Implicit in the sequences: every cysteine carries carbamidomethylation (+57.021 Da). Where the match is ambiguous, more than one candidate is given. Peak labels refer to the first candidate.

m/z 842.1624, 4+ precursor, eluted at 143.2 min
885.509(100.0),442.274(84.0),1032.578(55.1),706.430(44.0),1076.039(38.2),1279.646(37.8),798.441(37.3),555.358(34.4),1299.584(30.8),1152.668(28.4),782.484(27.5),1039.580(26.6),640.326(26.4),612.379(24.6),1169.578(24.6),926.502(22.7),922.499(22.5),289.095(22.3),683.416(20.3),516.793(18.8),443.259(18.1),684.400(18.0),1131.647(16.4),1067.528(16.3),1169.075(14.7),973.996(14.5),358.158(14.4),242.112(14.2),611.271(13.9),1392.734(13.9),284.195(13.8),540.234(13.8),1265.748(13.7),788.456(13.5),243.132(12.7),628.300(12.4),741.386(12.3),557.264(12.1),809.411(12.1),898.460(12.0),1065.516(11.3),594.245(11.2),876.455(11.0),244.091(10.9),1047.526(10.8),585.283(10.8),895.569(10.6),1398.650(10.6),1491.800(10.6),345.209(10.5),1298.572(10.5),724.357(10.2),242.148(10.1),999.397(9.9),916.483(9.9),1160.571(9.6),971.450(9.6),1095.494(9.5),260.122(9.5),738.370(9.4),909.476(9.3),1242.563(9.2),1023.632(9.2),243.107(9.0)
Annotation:
442.274  y(4)
555.358  y(5) +L
684.400  y(6) +E
798.441  y(7) +N
926.502  y(8) +Q
1039.580  y(9) +L
1152.668  y(10) +L
1265.748  y(11) +L
916.483  y(16)^2
973.996  y(17)^2 +D
1047.526  y(18)^2 +F
1076.039  y(19)^2 +G
1169.075  y(20)^2 +W
557.264  b(6)
628.300  b(7) +A
741.386  b(8) +I
909.476  y(8)-NH3
1067.528  y(19)-NH3^2
1160.571  y(20)-NH3^2
540.234  b(6)-NH3
611.271  b(7)-NH3
724.357  b(8)-NH3
243.107  internal-NGA
1169.578  y(20)^2 M+1
Peptide matches:
  SNGANLAICQWGFDDEANHLLLQNELPAVR, probability 99%
Mods: only the fixed ones
Chemical formula: C146H225N43O47S
Monoisotopic mass: 3364.6259 Da
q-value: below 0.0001
Residues the ladder does not order: S1-L6, C9-Q10, D15-H19, P27-R30

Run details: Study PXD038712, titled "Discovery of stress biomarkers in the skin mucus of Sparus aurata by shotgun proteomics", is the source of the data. Organism of origin: Sparus aurata. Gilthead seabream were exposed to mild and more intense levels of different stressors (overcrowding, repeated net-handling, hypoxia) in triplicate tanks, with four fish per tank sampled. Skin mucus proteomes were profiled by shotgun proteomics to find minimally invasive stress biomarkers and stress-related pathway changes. Recorded for this sample: material: skin mucus; treatment: hypoxia. Protein digestion was performed with trypsin. MS instrument: Q Exactive.